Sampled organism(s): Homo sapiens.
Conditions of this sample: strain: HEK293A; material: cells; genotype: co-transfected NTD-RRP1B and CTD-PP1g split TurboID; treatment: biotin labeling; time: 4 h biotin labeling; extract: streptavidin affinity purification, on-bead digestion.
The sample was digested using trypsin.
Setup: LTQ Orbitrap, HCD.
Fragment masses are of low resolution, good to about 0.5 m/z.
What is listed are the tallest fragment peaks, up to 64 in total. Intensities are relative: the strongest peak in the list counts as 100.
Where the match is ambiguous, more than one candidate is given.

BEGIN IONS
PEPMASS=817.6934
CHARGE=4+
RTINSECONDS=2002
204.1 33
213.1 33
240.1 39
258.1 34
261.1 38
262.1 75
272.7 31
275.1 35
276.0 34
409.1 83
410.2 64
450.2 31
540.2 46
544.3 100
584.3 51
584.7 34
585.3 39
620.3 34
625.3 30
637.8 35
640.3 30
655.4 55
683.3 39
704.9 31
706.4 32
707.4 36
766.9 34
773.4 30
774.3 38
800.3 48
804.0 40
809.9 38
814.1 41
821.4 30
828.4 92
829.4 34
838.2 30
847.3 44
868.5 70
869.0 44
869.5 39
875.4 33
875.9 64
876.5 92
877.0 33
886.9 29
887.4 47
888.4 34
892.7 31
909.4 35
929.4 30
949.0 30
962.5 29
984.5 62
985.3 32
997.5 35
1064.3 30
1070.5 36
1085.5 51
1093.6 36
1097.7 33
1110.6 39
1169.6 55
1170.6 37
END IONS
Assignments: 544.3 y5; 828.4 y8; 1169.6 y11; 868.5 y16^2; 997.5 y19^2; 1070.5 y20^2; 800.3 b8; 766.9 b15^2; 929.4 b18^2; 640.3 y6-17; 829.4 y8 iso1; 1170.6 y11 iso1
First choice: AAVGEEKDINTFVGTPVEKLDLLGNLPGSKR
Conf.: 0.90
Competing matches: nothing close
Mods: none | Explained intensity: 22% | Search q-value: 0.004 | Protein match: Proliferation marker protein Ki-67 (MKI67, P46013) | Position in protein: 1909-1939 | Observed mass: 3266.744 Da | Order not shown by the fragments: A1-D8, I9-T11, V13-T15, P16-E18, K19-L20, D21-L23, G24-L26, P27-R31